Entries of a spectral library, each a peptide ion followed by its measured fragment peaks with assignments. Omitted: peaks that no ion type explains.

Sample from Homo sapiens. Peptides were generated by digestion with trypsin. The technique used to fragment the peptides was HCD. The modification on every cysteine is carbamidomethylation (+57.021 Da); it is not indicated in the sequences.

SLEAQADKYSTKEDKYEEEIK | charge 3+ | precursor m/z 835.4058
mz 101.071 abund 9 "imm Q"
mz 102.055 abund 7 "imm E"
mz 129.102 abund 44 "y1-H2O"
mz 130.086 abund 9 "y1-NH3"
mz 147.112 abund 25 "y1"
mz 173.128 abund 100 "a2"
mz 201.123 abund 61 "b2"
mz 260.196 abund 30 "y2"
mz 330.165 abund 22 "b3"
mz 401.202 abund 12 "b4"
mz 518.282 abund 9 "y4"
mz 529.259 abund 5 "b5"
mz 725.685 abund 9 "y18+++"
mz 768.699 abund 18 "y19+++"
mz 810.386 abund 9 "y6"
mz 829.404 abund 12 "precursor-H2O+++"
mz 895.438 abund 9 "y14++"
mz 938.486 abund 7 "y7"
mz 952.959 abund 10 "y15++"
mz 988.475 abund 17 "y16++"
mz 1043.986 abund 6 "y17-NH3++"
mz 1052.507 abund 18 "y17++"
mz 1088.023 abund 20 "y18++"
mz 1123.010 abund 12 "b19++"
mz 1152.549 abund 24 "y19++"
mz 1182.542 abund 7 "y9"
Confidence: 0.99

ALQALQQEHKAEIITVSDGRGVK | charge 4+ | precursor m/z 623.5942
mz 129.102 abund 10 "y1-H2O"
mz 157.134 abund 100 "a2"
mz 185.128 abund 38 "b2"
mz 242.149 abund 10 "internal LQ"
mz 313.187 abund 33 "b3"
mz 384.224 abund 18 "b4"
mz 459.749 abund 9 "y9++"
mz 516.321 abund 27 "y5"
mz 631.352 abund 33 "y6"
mz 665.691 abund 18 "y18+++"
mz 703.389 abund 35 "y19+++"
mz 718.385 abund 71 "y7"
mz 727.070 abund 50 "y20+++"
mz 727.403 abund 77 "y20+++ isotope"
mz 769.748 abund 23 "y21+++"
mz 817.453 abund 34 "y8"
mz 918.499 abund 95 "y9"
mz 925.500 abund 19 "y17-NH3++"
mz 1031.582 abund 22 "y10"
Confidence: 0.99

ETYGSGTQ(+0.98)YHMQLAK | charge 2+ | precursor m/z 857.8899
mz 129.102 abund 17 "y1-H2O"
mz 130.087 abund 10 "y1-NH3"
mz 136.076 abund 100 "imm Y"
mz 147.113 abund 19 "y1"
mz 213.086 abund 25 "b2-H2O"
mz 218.150 abund 45 "y2"
mz 221.091 abund 12 "internal YG"
mz 231.096 abund 18 "b2"
mz 308.124 abund 12 "internal YGS"
mz 331.235 abund 38 "y3"
mz 376.150 abund 40 "b3-H2O"
mz 459.294 abund 15 "y4"
mz 590.333 abund 25 "y5"
mz 632.809 abund 18 "y11++"
mz 652.311 abund 20 "y12-H2O++"
mz 661.312 abund 20 "y12++"
mz 727.392 abund 22 "y6"
mz 742.845 abund 67 "y13++"
mz 848.885 abund 91 "precursor-H2O++"
mz 890.460 abund 26 "y7"
mz 1019.494 abund 18 "y8"
mz 1177.568 abund 60 "y10"
mz 1264.583 abund 22 "y11"
mz 1321.623 abund 65 "y12"
mz 1484.691 abund 18 "y13"
Confidence: 0.99

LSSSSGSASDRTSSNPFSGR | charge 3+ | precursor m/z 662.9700
mz 173.128 abund 18 "a2"
mz 175.071 abund 3 "internal SS"
mz 183.112 abund 4 "b2-H2O"
mz 201.123 abund 20 "b2"
mz 270.144 abund 11 "b3-H2O"
mz 554.779 abund 11 "y10++"
mz 563.291 abund 9 "y5"
mz 656.967 abund 3 "precursor-H2O+++"
mz 691.323 abund 8 "y13++"
mz 734.838 abund 17 "y14++"
mz 754.844 abund 3 "y15-NH3++"
mz 763.351 abund 47 "y15++"
mz 797.862 abund 3 "y16-H2O++"
mz 806.867 abund 47 "y16++"
mz 850.384 abund 35 "y17++"
mz 884.901 abund 6 "y18-H2O++"
mz 893.899 abund 100 "y18++"
mz 928.408 abund 10 "y19-H2O++"
mz 937.417 abund 70 "y19++"
Confidence: 0.90